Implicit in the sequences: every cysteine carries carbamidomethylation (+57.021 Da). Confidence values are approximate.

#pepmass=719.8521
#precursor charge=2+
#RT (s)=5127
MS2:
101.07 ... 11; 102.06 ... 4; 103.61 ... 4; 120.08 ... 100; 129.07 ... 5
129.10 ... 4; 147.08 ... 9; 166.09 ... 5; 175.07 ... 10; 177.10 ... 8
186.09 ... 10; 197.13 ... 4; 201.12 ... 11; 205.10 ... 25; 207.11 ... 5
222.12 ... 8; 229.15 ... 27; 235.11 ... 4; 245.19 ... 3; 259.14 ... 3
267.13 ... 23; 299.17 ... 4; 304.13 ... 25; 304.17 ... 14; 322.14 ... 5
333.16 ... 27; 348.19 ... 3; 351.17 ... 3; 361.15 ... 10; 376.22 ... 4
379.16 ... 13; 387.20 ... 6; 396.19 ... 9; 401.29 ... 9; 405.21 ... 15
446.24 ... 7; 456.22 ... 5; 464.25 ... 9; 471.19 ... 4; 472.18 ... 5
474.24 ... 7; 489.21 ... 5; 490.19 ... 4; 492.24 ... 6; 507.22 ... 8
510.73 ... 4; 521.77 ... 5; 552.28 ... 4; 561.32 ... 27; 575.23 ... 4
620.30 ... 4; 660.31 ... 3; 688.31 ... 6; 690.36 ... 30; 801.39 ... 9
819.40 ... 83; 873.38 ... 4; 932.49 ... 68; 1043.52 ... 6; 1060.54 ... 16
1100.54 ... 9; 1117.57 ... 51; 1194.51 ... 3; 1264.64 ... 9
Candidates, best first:
  SSFGQIEECRIL	firm, 99%
Modifications: only the fixed ones; Formula: C61H99N17O21S; Calculated monoisotopic mass: 1437.6922 Da; Intensity explained: 76%; Cleavages seen: 9 of 11; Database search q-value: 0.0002; Protein: CUGBP Elav-like family member 1 (CELF1, Q92879); Position in protein: 129-140; Protein's organism: Homo sapiens; Measured neutral mass: 1437.690 Da; Residues whose order the peaks leave open: none
Fragment ions: 101.07 (Q immonium), 102.06 (E immonium), 120.08 (F immonium), 147.08 (a2), 175.07 (b2), 177.10 (internal FG-CO), 186.09 (internal GQ), 205.10 (internal FG), 207.11 (internal SF-CO), 235.11 (internal SF), 245.19 (y2), 299.17 (internal GQI), 304.13 (b3-H2O), 322.14 (b3), 333.16 (internal FGQ), 351.17 (a4), 361.15 (b4-H2O), 379.16 (b4), 401.29 (y3), 446.24 (internal FGQI), 489.21 (b5-H2O), 490.19 (b5-NH3), 507.22 (b5), 521.77 (y8-H2O²⁺), 561.32 (y4), 575.23 (internal EECR), 620.30 (b6), 690.36 (y5), 801.39 (y6-H2O), 819.40 (y6), 932.49 (y7), 1043.52 (y8-NH3), 1060.54 (y8), 1100.54 (y9-NH3), 1117.57 (y9), 1194.51 (b10), 1264.64 (y10)

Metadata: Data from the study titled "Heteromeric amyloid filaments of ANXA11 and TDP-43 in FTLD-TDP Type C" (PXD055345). Sample species: Homo sapiens. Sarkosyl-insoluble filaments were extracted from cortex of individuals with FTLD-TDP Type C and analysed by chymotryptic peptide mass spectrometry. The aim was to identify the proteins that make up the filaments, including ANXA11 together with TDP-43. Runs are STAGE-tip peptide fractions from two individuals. The sample: material: prefrontal cortex, sarkosyl-insoluble filament extract; clinical group: FTLD-TDP type C; extract: sarkosyl-insoluble, chymotrypsin digest; fraction: 3. Digestion: chymotrypsin. The peptide ions were fragmented by HCD; the mass spectrometer was Q Exactive Plus.